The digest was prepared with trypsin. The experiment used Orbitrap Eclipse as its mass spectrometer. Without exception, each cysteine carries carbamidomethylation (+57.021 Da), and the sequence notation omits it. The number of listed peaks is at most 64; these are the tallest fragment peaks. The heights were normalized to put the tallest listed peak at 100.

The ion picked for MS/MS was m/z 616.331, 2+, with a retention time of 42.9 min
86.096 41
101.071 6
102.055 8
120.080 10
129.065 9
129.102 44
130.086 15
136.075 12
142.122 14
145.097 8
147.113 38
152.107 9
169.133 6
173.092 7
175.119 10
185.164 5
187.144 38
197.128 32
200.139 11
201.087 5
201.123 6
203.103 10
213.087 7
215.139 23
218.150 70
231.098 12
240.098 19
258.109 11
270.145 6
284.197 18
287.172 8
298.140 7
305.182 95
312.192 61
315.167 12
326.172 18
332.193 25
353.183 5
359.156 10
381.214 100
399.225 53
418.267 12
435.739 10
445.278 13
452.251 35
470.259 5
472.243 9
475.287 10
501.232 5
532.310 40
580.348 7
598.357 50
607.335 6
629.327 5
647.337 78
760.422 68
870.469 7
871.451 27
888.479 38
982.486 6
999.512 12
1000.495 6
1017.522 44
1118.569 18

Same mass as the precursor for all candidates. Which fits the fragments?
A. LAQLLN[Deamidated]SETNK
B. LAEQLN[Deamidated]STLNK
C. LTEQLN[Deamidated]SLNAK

It's C: LTEQLN[Deamidated]SLNAK. Totals of matched b and y ions: 3 for A, 3 for B and 12 for C.

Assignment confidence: secure, 99%
Interpreted peaks:
147.113  y1
218.150  y2
332.193  y3
445.278  y4
532.310  y5
647.337  y6
760.422  y7
888.479  y8
1017.522  y9
1118.569  y10
215.139  b2
472.243  b4
129.102  y1-H2O
130.086  y1-NH3
200.139  y2-H2O
201.123  y2-NH3
315.167  y3-NH3
629.327  y6-H2O
870.469  y8-H2O
871.451  y8-NH3
435.739  y8-H2O²⁺
999.512  y9-H2O
1000.495  y9-NH3
197.128  b2-H2O
326.172  b3-H2O
187.144  a2
203.103  internal TE-CO
213.087  internal TE-H2O
231.098  internal TE
240.098  internal EQ-H2O
258.109  internal EQ
359.156  internal TEQ
86.096  L/I immonium
101.071  Q immonium
102.055  E immonium